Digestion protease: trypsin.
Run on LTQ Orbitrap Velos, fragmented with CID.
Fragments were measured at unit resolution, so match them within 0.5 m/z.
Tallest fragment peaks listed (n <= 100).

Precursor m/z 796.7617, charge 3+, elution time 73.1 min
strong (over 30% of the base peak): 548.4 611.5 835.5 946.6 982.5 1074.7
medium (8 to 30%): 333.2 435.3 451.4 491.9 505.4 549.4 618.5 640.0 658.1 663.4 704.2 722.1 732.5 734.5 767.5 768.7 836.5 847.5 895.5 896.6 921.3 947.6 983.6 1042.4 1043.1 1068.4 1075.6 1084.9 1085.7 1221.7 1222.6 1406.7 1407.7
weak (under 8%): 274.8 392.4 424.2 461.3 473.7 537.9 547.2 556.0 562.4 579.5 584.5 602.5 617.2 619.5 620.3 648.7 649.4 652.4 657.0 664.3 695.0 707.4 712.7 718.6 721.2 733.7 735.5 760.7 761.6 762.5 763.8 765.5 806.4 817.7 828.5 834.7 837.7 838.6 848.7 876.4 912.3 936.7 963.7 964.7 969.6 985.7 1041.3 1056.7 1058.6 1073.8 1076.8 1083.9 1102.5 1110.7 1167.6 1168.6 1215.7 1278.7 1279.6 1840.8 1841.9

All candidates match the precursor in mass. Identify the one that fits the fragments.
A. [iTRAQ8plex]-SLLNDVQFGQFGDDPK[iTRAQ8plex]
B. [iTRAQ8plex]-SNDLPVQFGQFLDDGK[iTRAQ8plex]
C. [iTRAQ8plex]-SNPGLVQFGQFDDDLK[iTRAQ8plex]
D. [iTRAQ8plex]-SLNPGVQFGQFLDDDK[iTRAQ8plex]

[iTRAQ8plex]-SLLNDVQFGQFGDDPK[iTRAQ8plex], choice A.

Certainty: high
Ion assignments:
  274.8 y(2)^2
  392.4 b(1)
  451.4 y(1)
  491.9 y(6)^2
  505.4 b(2)
  548.4 y(2)
  549.4 y(2) isotope
  556.0 y(7)^2
  584.5 y(8)^2
  602.5 b(8)-H2O^2
  611.5 b(8)^2
  618.5 b(3)
  619.5 b(3) isotope
  640.0 b(9)^2
  658.1 y(9)^2
  663.4 y(3)
  664.3 y(3) isotope
  695.0 b(10)-H2O^2
  704.2 b(10)^2
  722.1 y(10)^2
  732.5 b(4)
  733.7 b(4) isotope
  768.7 b(11)-H2O^2
  835.5 y(5)
  836.5 y(5) isotope
  847.5 b(5)
  848.7 b(5) isotope
  921.3 b(14)^2
  946.6 b(6)
  947.6 b(6) isotope
  969.6 b(15)^2
  982.5 y(6)
  983.6 y(6) isotope
  1056.7 b(7)-H2O
  1074.7 b(7)
  1075.6 b(7) isotope
  1110.7 y(7)
  1167.6 y(8)
  1168.6 y(8) isotope
  1221.7 b(8)
  1222.6 b(8) isotope
  1278.7 b(9)
  1279.6 b(9) isotope
  1406.7 b(10)
  1407.7 b(10) isotope